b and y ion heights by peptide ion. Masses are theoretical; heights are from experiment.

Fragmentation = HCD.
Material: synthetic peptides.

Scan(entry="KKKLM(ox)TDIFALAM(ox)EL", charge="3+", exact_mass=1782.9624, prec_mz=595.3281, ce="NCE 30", mz_array=np.array([129.102,132.102,257.197,261.145,408.180,431.247,479.217,487.789,561.323,592.301,596.842,653.384,688.902,762.420,826.941,861.486,974.570,1121.639,1192.676,1305.760,1376.797]), intensity_array=np.array([0.100,0.270,0.030,0.130,0.180,0.060,0.040,0.090,0.140,0.010,0.840,0.860,1.000,0.250,0.100,0.020,0.030,0.020,0.050,0.020,0.010]), annotation=["b2^2","y1","b2","y2","y3","b7^2","y4","b8^2","b9^2","y5","b10^2","b11^2","b12^2","b13^2","b14^2","b7","b8","b9","b10","b11","b12"])

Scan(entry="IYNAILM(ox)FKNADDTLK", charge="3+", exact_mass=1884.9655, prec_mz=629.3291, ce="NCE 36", mz_array=np.array([147.113,260.197,277.155,361.245,391.198,462.235,476.271,591.298,599.792,656.334,662.336,712.876,748.395,776.378,805.416,886.948,904.473,1051.542,1198.577,1311.661]), intensity_array=np.array([0.970,0.490,0.640,0.590,0.360,0.270,0.620,0.230,0.370,0.510,0.410,0.240,0.230,0.980,0.090,0.110,0.640,1.000,0.320,0.230]), annotation=["y1","y2","b2","y3","b3","b4","y4","y5","y10^2","y11^2","y6","y12^2","y13^2","y7","y14^2","y15^2","y8","y9","y10","y11"])

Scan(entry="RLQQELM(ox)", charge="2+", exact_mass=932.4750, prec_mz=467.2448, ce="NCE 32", mz_array=np.array([166.053,263.658,270.192,279.137,328.180,398.251,526.310,655.352,768.436]), intensity_array=np.array([0.840,0.030,0.100,0.180,0.030,0.240,0.260,1.000,0.360]), annotation=["y1","b4^2","b2","y2","b5^2","b3","b4","b5","b6"])

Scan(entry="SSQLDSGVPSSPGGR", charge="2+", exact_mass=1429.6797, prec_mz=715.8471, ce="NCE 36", mz_array=np.array([175.071,175.119,303.130,386.215,416.214,473.247,531.241,560.279,657.331,675.294,756.400,813.421,900.453,1015.480,1128.564]), intensity_array=np.array([0.030,0.030,0.090,0.140,0.030,0.040,0.020,0.030,1.000,0.020,0.060,0.150,0.250,0.250,0.100]), annotation=["b2","y1","b3","y4","b4","y5","b5","y6","y7","b7","y8","y9","y10","y11","y12"])

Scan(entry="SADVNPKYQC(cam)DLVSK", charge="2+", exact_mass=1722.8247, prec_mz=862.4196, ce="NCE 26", mz_array=np.array([147.113,159.076,234.145,274.103,333.213,373.172,446.297,487.215,619.316,639.775,676.337,696.317,712.362,721.355,725.872,783.385,849.413,875.426,1003.484,1012.477,1140.572,1237.625,1278.542,1351.667,1391.626,1490.694]), intensity_array=np.array([0.120,0.060,0.750,0.520,0.200,0.260,0.260,0.320,0.550,0.270,0.350,0.140,0.040,0.120,0.650,0.230,0.140,0.050,0.110,0.290,0.100,1.000,0.200,0.250,0.140,0.210]), annotation=["y1","b2","y2","b3","y3","b4","y4","b5","y10^2","b11^2","y11^2","b12^2","b7","y6","y12^2","y13^2","y7","b8","b9","y8","y9","y10","b11","y11","b12","b13"])

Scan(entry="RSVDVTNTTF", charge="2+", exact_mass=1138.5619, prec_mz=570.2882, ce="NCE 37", mz_array=np.array([166.086,267.134,329.680,343.209,458.236,557.304,658.352,772.395,873.442,974.490]), intensity_array=np.array([0.540,0.340,0.070,0.070,1.000,0.710,0.680,0.740,0.260,0.090]), annotation=["y1","y2","b6^2","b3","b4","b5","b6","b7","b8","b9"])

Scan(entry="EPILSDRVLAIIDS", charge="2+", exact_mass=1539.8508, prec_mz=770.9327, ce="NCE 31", mz_array=np.array([227.103,340.187,447.245,453.271,512.295,518.282,540.303,631.366,811.431,886.536,1001.563,1023.583,1088.595,1201.679,1314.763]), intensity_array=np.array([0.275,0.275,0.150,0.200,0.350,0.175,0.050,0.050,0.125,0.125,0.250,0.675,1.000,0.825,0.250]), annotation=["b2","b3","y4","b4","b9^2","y5","b5","y6","b7","y8","y9","b9","y10","y11","y12"])

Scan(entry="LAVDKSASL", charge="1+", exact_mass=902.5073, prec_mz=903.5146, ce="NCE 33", mz_array=np.array([132.102,185.128,284.197,399.224,505.298,527.319,614.351,620.325,685.388,719.393,772.420,790.430]), intensity_array=np.array([0.050,1.000,0.220,0.610,0.470,0.350,0.780,0.350,0.390,0.150,0.210,0.130]), annotation=["y1","b2","b3","b4","y5","b5","b6","y6","b7","y7","b8","y8"])

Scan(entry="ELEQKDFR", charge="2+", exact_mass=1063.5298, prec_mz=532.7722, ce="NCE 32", mz_array=np.array([175.119,243.134,283.158,322.187,347.188,372.177,411.709,437.214,468.251,565.309,693.368,743.357,822.410,890.425,935.495]), intensity_array=np.array([0.360,0.250,0.030,1.000,0.080,0.070,0.110,0.500,0.320,0.500,0.520,0.090,0.620,0.010,0.030]), annotation=["y1","b2","y4^2","y2","y5^2","b3","y6^2","y3","y7^2","y4","y5","b6","y6","b7","y7"])

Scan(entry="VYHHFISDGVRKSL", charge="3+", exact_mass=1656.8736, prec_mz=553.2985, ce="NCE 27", mz_array=np.array([110.071,132.102,219.134,263.139,330.214,342.666,399.208,400.198,431.243,442.724,487.785,500.238,537.257,561.319,629.849,659.420,684.325,698.378,720.381,774.447,779.910,797.409,861.479,999.468,1121.631]), intensity_array=np.array([0.150,1.000,0.060,0.100,0.530,0.110,0.120,0.280,0.150,0.050,0.070,0.100,0.090,0.210,0.760,0.130,0.170,0.700,0.090,0.100,0.190,0.050,0.390,0.090,0.060]), annotation=["Imm-H","y1","y2","b2","y6^2","b5^2","b6^2","b3","y8^2","b7^2","y9^2","b8^2","b4","y10^2","y11^2","y6","b5","y12^2","b12^2","y7","y13^2","b6","y8","b8","y10"])